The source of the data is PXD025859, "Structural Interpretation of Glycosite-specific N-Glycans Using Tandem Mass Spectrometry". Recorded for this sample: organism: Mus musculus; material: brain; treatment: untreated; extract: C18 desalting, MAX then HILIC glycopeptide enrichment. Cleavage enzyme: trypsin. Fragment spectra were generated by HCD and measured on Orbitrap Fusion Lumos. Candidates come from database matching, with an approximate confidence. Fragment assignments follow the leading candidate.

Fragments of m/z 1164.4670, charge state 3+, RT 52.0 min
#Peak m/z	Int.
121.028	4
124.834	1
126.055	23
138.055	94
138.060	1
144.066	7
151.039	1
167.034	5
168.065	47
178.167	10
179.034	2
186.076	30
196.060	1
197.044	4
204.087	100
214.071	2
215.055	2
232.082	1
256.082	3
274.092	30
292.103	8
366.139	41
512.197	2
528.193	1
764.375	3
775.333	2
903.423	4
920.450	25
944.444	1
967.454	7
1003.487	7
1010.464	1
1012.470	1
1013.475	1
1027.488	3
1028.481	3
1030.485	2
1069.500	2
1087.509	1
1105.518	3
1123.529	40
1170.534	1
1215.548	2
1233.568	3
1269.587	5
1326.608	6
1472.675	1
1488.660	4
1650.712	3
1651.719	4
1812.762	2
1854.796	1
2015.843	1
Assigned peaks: -
Rank 1: not identified
Neutral mass: 3490.379 Da